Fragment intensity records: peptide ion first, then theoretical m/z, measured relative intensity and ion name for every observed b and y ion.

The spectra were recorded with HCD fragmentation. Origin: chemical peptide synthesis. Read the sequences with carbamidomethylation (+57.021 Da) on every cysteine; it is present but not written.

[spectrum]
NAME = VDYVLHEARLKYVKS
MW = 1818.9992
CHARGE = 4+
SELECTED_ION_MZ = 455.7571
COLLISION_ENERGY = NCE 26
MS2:
    106.050 / 3 [y1]
    215.103 / 13 [b2]
    234.145 / 3 [y2]
    378.166 / 7 [b3]
    410.903 / 3 [y10+++]
    448.598 / 6 [y11+++]
    481.621 / 10 [y12+++]
    482.801 / 4 [y8++]
    535.975 / 54 [y13+++]
    547.322 / 5 [y9++]
    572.326 / 1 [b14+++]
    574.318 / 100 [y14+++]
    615.851 / 12 [y10++]
    672.393 / 19 [y11++]
    721.928 / 9 [y12++]
    744.404 / 3 [b12++]

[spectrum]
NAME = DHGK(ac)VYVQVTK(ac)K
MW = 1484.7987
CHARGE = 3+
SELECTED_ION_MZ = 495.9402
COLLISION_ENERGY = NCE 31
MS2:
    147.113 / 7 [y1]
    240.614 / 3 [b4++]
    253.093 / 7 [b2]
    290.148 / 5 [b5++]
    310.115 / 3 [b3]
    317.218 / 21 [y2]
    371.680 / 11 [b6++]
    418.266 / 43 [y3]
    421.214 / 4 [b7++]
    480.220 / 49 [b4]
    517.334 / 48 [y4]
    579.289 / 100 [b5]
    645.393 / 41 [y5]
    742.352 / 66 [b6]
    744.461 / 16 [y6]
    841.420 / 14 [b7]
    907.525 / 3 [y7]
    969.479 / 5 [b8]

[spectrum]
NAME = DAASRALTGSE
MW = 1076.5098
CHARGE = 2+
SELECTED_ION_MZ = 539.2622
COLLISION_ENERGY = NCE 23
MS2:
    148.060 / 62 [y1]
    187.071 / 39 [b2]
    235.092 / 46 [y2]
    258.108 / 18 [b3]
    292.114 / 44 [y3]
    345.140 / 4 [b4]
    393.162 / 71 [y4]
    393.709 / 6 [b8++]
    422.220 / 7 [b9++]
    446.230 / 27 [y9++]
    465.736 / 20 [b10++]
    481.749 / 2 [y10++]
    501.242 / 11 [b5]
    506.246 / 8 [y5]
    572.279 / 12 [b6]
    577.283 / 4 [y6]
    685.363 / 100 [b7]
    733.384 / 10 [y7]
    786.410 / 79 [b8]
    820.416 / 38 [y8]
    843.432 / 43 [b9]
    891.453 / 42 [y9]
    930.464 / 47 [b10]

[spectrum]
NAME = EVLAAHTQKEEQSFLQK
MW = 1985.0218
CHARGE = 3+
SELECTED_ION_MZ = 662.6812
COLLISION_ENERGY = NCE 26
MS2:
    147.113 / 12 [y1]
    229.118 / 33 [b2]
    275.171 / 6 [y2]
    342.202 / 8 [b3]
    388.255 / 4 [y3]
    413.239 / 4 [b4]
    484.277 / 4 [b5]
    554.293 / 4 [b10++]
    568.801 / 4 [y9++]
    618.815 / 4 [b11++]
    621.336 / 4 [b6]
    622.356 / 10 [y5]
    682.844 / 4 [b12++]
    683.354 / 13 [y11++]
    750.414 / 8 [y6]
    751.884 / 29 [y12++]
    787.402 / 31 [y13++]
    822.921 / 54 [y14++]
    850.442 / 2 [b8]
    856.436 / 6 [b15++]
    879.457 / 100 [y7]
    920.465 / 4 [b16++]
    928.997 / 4 [y16++]
    1008.500 / 10 [y8]
    1136.595 / 2 [y9]

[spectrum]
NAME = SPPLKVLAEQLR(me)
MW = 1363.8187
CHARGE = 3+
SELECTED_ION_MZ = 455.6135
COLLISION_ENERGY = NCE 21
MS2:
    185.092 / 19 [b2]
    189.135 / 1 [y1]
    302.219 / 2 [y2]
    368.242 / 2 [b7++]
    430.277 / 3 [y3]
    485.806 / 4 [y8++]
    542.348 / 3 [y9++]
    559.320 / 5 [y4]
    590.874 / 100 [y10++]
    630.357 / 5 [y5]
    639.401 / 1 [y11++]
    743.441 / 3 [y6]
    842.509 / 3 [y7]

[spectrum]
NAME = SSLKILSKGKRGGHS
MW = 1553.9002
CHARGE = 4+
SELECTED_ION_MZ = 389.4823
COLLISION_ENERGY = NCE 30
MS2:
    106.050 / 19 [y1]
    175.071 / 28 [b2]
    243.109 / 3 [y2]
    276.160 / 2 [y8+++]
    305.170 / 7 [y9+++]
    342.865 / 6 [y10+++]
    349.688 / 34 [y7++]
    357.152 / 4 [y4]
    380.560 / 7 [y11+++]
    413.736 / 44 [y8++]
    416.250 / 11 [b4]
    423.258 / 56 [y12+++]
    457.252 / 99 [y9++]
    460.953 / 46 [y13+++]
    483.960 / 27 [b14+++]
    489.963 / 44 [y14+++]
    513.794 / 82 [y10++]
    529.334 / 31 [b5]
    570.336 / 100 [y11++]
    634.383 / 38 [y12++]
    641.348 / 4 [y6]
    698.369 / 30 [y7]
    729.451 / 2 [b7]
    826.464 / 4 [y8]
    913.496 / 10 [y9]
    1026.580 / 4 [y10]

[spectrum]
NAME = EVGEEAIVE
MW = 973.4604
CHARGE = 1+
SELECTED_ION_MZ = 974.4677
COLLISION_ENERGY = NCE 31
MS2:
    229.118 / 14 [b2]
    247.129 / 17 [y2]
    286.140 / 19 [b3]
    415.182 / 34 [b4]
    544.225 / 13 [b5]
    615.262 / 100 [b6]
    728.346 / 30 [b7]

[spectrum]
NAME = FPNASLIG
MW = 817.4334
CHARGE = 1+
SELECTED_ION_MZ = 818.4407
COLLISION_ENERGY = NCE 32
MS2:
    189.123 / 13 [y2]
    245.128 / 46 [b2]
    302.207 / 4 [y3]
    359.171 / 64 [b3]
    430.208 / 100 [b4]
    517.241 / 70 [b5]
    630.325 / 93 [b6]
    671.372 / 19 [y7]
    743.409 / 37 [b7]

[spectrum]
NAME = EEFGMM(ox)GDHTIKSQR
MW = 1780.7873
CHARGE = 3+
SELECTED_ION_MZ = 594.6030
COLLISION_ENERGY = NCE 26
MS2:
    175.119 / 3 [y1]
    259.092 / 23 [b2]
    390.210 / 3 [y3]
    435.251 / 12 [y7++]
    518.305 / 6 [y4]
    521.275 / 31 [y9++]
    576.210 / 4 [b10++]
    594.793 / 100 [y10++]
    631.389 / 2 [y5]
    660.313 / 31 [y11++]
    688.824 / 99 [y12++]
    762.358 / 78 [y13++]
    869.495 / 4 [y7]
    1041.544 / 3 [y9]

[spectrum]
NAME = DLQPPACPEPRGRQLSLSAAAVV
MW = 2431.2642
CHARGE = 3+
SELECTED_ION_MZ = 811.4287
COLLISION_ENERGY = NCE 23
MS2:
    118.086 / 3 [y1]
    217.155 / 5 [y2]
    229.118 / 16 [b2]
    357.177 / 17 [b3]
    454.230 / 1 [b4]
    712.920 / 3 [y14++]
    801.894 / 5 [b14++]
    825.968 / 2 [y16++]
    905.983 / 2 [y17++]
    990.028 / 8 [y19++]
    1038.555 / 100 [y20++]
    1073.047 / 4 [b20++]
    1102.584 / 3 [y21++]
    1108.566 / 25 [b21++]
    1158.100 / 5 [b22++]